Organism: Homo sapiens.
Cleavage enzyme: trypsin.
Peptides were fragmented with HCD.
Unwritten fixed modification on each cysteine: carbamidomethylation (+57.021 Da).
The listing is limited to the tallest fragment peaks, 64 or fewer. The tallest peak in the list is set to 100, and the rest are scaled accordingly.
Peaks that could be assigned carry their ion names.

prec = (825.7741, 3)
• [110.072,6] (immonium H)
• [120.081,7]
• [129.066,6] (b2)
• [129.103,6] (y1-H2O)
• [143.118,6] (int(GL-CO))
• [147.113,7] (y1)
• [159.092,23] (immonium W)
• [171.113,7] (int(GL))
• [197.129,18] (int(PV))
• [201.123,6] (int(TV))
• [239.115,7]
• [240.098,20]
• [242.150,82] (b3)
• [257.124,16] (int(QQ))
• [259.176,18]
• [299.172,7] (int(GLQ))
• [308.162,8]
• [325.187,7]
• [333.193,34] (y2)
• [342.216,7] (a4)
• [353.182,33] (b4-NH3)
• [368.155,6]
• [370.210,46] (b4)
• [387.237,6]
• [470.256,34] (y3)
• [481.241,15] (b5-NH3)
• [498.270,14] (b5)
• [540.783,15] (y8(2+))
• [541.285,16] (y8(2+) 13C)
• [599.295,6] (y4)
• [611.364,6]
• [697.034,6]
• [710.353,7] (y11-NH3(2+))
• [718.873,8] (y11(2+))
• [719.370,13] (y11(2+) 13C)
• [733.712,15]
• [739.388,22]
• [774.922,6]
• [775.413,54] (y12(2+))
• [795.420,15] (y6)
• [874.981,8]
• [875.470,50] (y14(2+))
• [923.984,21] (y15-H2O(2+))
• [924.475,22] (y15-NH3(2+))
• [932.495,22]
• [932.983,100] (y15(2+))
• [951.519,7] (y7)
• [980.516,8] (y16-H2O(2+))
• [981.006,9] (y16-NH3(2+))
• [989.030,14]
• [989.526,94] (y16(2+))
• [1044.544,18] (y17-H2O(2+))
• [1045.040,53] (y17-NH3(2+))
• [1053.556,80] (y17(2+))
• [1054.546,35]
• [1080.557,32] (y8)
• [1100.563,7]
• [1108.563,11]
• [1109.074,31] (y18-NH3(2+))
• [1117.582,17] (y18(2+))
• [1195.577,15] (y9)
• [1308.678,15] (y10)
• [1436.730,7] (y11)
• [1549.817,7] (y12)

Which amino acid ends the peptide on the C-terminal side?
Lysine, written K.

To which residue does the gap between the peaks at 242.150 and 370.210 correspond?
The interval measures 128.060 and matches glutamine (Q), residue mass 128.059.

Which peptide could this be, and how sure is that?
AGLQQLDTVLQLN[+0.9840]ERPVEHWK
ID confidence: 0.99
Other contenders: none in contention

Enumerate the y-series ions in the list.
y1, y2, y3, y4, y6, y7, y8, y9, y10, y11, y12, y14, y15, y16, y17 and y18.

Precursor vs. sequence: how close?
The theoretical value, m/z 825.7712, yields a relative error of +3.5 ppm.

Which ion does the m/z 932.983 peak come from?
The identity of the m/z 932.983 peak is y15(2+): the last 15 residues (DTVLQLNERPVEHWK), charge 2+.